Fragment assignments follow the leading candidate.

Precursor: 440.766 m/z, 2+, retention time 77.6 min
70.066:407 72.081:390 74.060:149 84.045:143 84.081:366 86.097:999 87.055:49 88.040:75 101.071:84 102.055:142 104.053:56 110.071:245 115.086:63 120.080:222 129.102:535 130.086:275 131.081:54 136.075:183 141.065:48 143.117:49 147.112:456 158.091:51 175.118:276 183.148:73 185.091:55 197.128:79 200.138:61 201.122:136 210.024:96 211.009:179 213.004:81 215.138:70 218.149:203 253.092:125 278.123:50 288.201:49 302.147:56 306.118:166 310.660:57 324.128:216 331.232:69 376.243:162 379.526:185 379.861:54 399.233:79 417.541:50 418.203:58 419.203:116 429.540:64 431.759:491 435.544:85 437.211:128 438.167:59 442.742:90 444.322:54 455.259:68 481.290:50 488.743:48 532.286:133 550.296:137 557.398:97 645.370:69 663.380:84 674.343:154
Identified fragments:
- 86.097: imm. L/I
- 129.102: y1-H2O
- 431.759: precursor-H2O++
- 147.112: y1
- 84.081: imm. K-NH3
- 130.086: y1-NH3
- 110.071: imm. H
- 324.128: b2
- 218.149: y2
- 306.118: b2-H2O
- 376.243: y6++
- 84.045: imm. E-H2O
- 102.055: a1
- 550.296: b4
- 201.122: y2-NH3
- 532.286: b4-H2O
- 437.211: b3
- 419.203: b3-H2O
- 557.398: y5
- 663.380: b5
- 645.370: b5-H2O
- 331.232: y3
- 200.138: y2-H2O
Candidate: EH(cam)ILLAK (more likely than not, 70%)

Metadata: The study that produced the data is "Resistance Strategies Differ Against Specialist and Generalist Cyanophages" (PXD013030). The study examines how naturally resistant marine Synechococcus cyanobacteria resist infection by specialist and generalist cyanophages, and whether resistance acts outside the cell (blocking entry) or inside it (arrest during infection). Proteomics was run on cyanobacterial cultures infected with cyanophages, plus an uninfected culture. Experimental condition: organism: Synechococcus; treatment: cyanophage infection. The peptides come from proteins digested with trypsin. The measurements used Q Exactive as the mass spectrometer and HCD for fragmentation.